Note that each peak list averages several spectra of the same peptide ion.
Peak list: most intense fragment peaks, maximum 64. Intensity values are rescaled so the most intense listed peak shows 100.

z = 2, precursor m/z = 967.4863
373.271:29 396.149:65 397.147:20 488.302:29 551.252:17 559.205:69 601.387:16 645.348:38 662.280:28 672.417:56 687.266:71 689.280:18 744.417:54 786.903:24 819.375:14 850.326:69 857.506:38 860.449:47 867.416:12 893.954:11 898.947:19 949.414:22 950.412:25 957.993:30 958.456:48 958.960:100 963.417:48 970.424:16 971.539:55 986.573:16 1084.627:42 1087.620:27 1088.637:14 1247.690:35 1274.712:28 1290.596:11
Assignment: HEEYQYLNLVEDIIR
Reliability: 0.99
Mods: none | Monoisotopic mass: 1932.9581 Da | Source protein: Bifunctional dihydrofolate reductase-thymidylate synthase (DRTS, O81395)
Peak identities: 645.35: y_5, 744.42: y_6, 857.51: y_7, 971.54: y_8, 1084.63: y_9, 1247.69: y_10, 898.95: y_14 2+, 396.15: b_3, 559.21: b_4, 687.27: b_5, 850.33: b_6, 963.42: b_7, 958.46: precursor-H2O 2+, 958.96: precursor-NH3 2+, 397.15: b_3 isotope

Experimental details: The sample under study is from Zea mays. Fragmentation type: CID.